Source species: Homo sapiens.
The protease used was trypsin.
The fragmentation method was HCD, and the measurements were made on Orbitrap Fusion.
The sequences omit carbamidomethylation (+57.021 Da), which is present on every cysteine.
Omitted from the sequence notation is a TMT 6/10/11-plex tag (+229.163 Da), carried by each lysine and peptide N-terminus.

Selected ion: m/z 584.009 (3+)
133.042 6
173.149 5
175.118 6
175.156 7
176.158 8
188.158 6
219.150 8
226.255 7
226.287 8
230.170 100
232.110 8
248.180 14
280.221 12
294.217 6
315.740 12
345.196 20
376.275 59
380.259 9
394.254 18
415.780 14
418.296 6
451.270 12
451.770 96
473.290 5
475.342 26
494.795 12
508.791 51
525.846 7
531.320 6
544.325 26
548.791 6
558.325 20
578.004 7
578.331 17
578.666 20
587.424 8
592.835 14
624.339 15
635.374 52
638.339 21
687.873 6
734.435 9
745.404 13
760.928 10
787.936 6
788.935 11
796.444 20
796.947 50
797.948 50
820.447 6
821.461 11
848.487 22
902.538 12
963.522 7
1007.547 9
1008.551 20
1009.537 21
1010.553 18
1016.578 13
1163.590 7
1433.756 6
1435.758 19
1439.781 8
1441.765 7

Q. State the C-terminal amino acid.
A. K (lysine).

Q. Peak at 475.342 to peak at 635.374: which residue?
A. gap=160.032; residue=cysteine (C) with carbamidomethylation; residue mass=160.031

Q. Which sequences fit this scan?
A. KAEDNVCVK
Assignment confidence: very high

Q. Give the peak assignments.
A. y1 = 376.275, y2 = 475.342, y3 = 635.374, y4 = 734.435, y5 = 848.487, y8 = 1163.590, b1 = 587.424, b1 2+ = 294.217, b3 2+ = 394.254, b4 = 902.538, b4 2+ = 451.770, b5 = 1016.578, b5 2+ = 508.791, b6 2+ = 558.325, b7 2+ = 638.339, b8 2+ = 687.873, prec-H2O 3+ = 578.004, prec-NH3 3+ = 578.331, imm(C(cam)) = 133.042, whole tag = 230.170, prec-NH3 3+ M+1 = 578.666

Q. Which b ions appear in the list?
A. b1, b3, b4, b5, b6, b7 and b8.